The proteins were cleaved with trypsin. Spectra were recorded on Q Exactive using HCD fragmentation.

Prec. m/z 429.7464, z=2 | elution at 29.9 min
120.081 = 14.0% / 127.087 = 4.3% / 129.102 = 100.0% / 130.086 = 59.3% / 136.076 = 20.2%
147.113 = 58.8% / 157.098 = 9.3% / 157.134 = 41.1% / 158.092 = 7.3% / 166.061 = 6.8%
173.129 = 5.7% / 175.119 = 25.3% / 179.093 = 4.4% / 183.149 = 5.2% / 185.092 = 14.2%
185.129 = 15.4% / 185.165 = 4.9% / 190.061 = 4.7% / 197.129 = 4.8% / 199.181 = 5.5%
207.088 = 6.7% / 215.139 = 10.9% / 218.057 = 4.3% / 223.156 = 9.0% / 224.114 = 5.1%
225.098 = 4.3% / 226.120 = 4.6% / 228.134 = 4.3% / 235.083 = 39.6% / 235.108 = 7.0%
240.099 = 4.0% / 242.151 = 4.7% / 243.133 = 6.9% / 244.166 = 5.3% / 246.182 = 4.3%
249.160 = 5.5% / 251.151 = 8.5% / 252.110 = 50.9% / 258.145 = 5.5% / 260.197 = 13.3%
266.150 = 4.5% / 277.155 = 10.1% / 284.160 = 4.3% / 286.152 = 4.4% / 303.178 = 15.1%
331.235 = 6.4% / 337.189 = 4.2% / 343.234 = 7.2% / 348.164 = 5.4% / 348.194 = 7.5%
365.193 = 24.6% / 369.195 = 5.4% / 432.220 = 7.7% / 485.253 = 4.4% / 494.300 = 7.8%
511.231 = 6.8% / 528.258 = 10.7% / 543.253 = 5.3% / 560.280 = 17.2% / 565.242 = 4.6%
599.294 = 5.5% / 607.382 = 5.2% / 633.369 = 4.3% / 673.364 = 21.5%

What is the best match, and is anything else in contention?
NHIYALK
Certainty: very high

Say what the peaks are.
* 147.113 = y1
* 260.197 = y2
* 331.235 = y3
* 494.300 = y4
* 607.382 = y5
* 252.110 = b2
* 365.193 = b3
* 528.258 = b4
* 599.294 = b5
* 129.102 = y1-18
* 130.086 = y1-17
* 235.083 = b2-17
* 348.164 = b3-17
* 511.231 = b4-17
* 224.114 = a2
* 348.194 = int IYA
* 485.253 = int HIYA
* 136.076 = Y immonium

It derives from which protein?
Galactoside ABC transporter, permease protein, putative (TDE_2215, Q73KK3), residues 43 to 49.

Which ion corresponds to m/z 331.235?
The peak at m/z 331.235 is y3: the last 3 residues (ALK), charge 1+.

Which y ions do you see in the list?
y1, y2, y3, y4 and y5.